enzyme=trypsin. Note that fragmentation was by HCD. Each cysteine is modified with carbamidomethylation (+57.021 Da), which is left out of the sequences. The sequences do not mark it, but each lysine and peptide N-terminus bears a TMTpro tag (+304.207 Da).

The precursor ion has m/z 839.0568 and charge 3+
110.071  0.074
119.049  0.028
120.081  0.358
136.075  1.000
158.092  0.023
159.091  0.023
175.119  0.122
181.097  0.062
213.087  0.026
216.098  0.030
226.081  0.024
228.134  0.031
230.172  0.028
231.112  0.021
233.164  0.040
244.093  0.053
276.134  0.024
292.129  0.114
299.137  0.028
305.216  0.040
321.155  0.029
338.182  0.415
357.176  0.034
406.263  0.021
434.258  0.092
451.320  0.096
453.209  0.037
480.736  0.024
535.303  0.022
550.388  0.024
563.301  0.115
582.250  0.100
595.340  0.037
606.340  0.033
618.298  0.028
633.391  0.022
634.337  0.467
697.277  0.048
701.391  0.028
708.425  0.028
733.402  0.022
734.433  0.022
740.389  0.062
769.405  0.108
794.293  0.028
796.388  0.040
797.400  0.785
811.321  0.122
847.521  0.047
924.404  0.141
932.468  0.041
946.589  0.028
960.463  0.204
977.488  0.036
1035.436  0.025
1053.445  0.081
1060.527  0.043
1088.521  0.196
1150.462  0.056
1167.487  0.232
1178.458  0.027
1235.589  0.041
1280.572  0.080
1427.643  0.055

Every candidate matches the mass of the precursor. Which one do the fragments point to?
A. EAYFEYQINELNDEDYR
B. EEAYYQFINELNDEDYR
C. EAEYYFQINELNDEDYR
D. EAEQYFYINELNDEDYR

Answer: B
b and y ions that find a matching peak: 12 for A, 18 for B, 15 for C and 13 for D.

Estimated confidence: confident
Ion assignments:
120.081	imm F
136.075	imm Y
158.092	y1-NH3
175.119	y1
216.098	internal NE-CO
226.081	internal NE-H2O
228.134	internal IN
244.093	internal NE
276.134	internal QF
292.129	internal YQ
305.216	tag ion
321.155	y2-NH3
338.182	y2
357.176	internal INE
406.263	a1
434.258	b1
453.209	y3
535.303	a2
563.301	b2
582.250	y4
606.340	a3
634.337	b3
697.277	y5
769.405	a4
794.293	y6-NH3
797.400	b4
811.321	y6
924.404	y7
932.468	a5
960.463	b5
1035.436	y8-H2O
1053.445	y8
1060.527	a6
1088.521	b6
1150.462	y9-NH3
1167.487	y9
1235.589	b7
1280.572	y10
1427.643	y11